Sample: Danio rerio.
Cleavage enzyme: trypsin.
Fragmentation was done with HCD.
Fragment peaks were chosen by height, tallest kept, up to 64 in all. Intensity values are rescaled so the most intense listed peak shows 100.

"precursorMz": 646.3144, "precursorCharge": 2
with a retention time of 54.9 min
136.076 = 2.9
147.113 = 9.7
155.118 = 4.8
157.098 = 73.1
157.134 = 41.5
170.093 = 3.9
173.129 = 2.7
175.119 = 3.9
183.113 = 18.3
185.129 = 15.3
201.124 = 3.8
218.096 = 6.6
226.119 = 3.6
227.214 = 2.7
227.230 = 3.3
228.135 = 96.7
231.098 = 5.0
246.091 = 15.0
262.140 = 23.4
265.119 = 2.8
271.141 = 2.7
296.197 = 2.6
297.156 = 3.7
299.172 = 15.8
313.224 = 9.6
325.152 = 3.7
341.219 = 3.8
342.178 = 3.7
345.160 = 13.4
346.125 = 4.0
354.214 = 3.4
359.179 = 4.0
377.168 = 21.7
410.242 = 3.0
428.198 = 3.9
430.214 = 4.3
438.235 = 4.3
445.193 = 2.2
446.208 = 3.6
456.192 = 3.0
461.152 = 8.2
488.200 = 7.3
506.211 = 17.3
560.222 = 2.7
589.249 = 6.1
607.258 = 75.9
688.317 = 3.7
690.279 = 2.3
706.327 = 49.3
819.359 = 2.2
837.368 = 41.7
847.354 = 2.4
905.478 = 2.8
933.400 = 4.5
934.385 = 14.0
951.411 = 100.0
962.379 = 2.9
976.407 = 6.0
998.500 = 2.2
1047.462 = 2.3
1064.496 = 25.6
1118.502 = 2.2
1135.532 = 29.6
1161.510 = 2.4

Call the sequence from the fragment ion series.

Neutral precursor mass: 1290.614 Da, from m/z 646.3144 at charge 2+.

y ions, from the C-terminus, starting at water plus a proton (19.018):
y1 147.113: +128.095 = K
y2 262.140: +115.027 = D
y3 377.168: +115.028 = D
y4 506.211: +129.043 = E
y5 607.258: +101.047 = T
y6 706.327: +99.069 = V
y7 837.368: +131.041 = M
y8 951.411: +114.043 = N
y9 1064.496: +113.085 = L/I
y10 1135.532: +71.036 = A
Step from the last y ion to MH+: 156.09 = possibly R, or G + V (order not shown)

b-ion series, N-terminus onward, starting at 1.007 (a proton):
b? 157.098: +156.091 = possibly R, or G + V (order not shown)
b? 228.135: +71.037 = A
b? 341.219: +113.084 = L/I

Partial sequence: <156.091>ALNMVTEDDK. I and L are not distinguished.

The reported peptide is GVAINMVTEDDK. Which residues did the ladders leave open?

156.091 = GV (calculated 156.090)
Calculated mass 1290.613 Da; observed 1290.614 Da.

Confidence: 99%
Fragment ions: y1 147.11, b2 157.10, internal AI-CO 157.13, internal VT-CO 173.13, internal VT-H2O 183.11, internal AI 185.13, internal VT 201.12, internal NM-CO 218.10, b3 228.14, internal TE 231.10, internal NM 246.09, y2 262.14, internal AIN 299.17, a4 313.22, b4 341.22, internal NMV 345.16, internal TED 346.13, y3 377.17, internal AINM 430.21, b5-NH3 438.24, internal VTED 445.19, internal NMVT 446.21, internal TEDD 461.15, y4-H2O 488.20, y4 506.21, y5-H2O 589.25, y5 607.26, y6-H2O 688.32, y6 706.33, y7-H2O 819.36, y7 837.37, y8-H2O 933.40, y8-NH3 934.39, y8 951.41, y9-NH3 1047.46, y9 1064.50, y10-NH3 1118.50, y10 1135.53